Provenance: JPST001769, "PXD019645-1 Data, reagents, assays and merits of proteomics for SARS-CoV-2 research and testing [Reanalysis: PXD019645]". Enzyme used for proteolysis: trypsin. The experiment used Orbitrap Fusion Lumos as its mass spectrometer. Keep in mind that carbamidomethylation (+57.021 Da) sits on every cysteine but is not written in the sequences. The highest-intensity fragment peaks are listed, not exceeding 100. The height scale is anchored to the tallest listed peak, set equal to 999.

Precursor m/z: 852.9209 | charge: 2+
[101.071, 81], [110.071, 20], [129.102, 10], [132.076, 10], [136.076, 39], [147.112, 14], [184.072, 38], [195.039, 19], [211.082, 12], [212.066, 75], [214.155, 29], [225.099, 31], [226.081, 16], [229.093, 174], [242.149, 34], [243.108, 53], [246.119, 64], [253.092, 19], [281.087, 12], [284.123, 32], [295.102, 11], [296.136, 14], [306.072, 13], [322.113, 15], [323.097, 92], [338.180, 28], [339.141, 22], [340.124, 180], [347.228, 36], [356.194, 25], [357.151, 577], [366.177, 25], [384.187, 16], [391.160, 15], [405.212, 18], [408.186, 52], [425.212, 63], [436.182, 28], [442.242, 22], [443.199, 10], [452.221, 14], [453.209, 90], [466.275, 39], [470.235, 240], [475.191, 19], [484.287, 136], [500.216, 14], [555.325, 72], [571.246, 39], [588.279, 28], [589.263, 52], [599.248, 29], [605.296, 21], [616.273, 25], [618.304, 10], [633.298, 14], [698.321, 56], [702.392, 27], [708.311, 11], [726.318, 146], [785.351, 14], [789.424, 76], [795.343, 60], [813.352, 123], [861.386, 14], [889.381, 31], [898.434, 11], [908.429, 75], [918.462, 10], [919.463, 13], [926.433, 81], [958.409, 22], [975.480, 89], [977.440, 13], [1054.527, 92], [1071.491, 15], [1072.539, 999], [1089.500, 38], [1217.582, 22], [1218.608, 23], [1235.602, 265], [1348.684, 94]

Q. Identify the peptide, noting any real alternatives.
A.
#1 NNQLYPGESFAHSIK | confident

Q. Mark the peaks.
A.
101.07: Q immonium
110.07: H immonium
129.10: y1-H2O
136.08: Y immonium
147.11: y1
211.08: b2-H2O
212.07: b2-NH3
214.16: QL-CO internal
225.10: HS internal
229.09: b2
242.15: QL internal
243.11: NQ internal
284.12: PGE internal
296.14: AHS internal
338.18: HSI internal
339.14: b3-H2O
340.12: b3-NH3
347.23: y3
356.19: NQL internal
357.15: b3
405.21: QLY internal
442.24: a4
443.20: SFAH internal
452.22: b4-H2O
453.21: b4-NH3
466.28: y4-H2O
470.24: b4
484.29: y4
555.33: y5
589.26: PGESFA internal
616.27: b5-NH3
618.30: y11(2+)
633.30: b5
702.39: y6
789.42: y7
918.46: y8
975.48: y9
1054.53: y10-H2O
1072.54: y10
1217.58: y11-H2O
1235.60: y11
1348.68: y12

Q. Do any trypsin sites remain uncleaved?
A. Missed sites: 0.

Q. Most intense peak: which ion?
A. What appears at m/z 1072.539 is y10, namely the last 10 residues (PGESFAHSIK), charge 1+.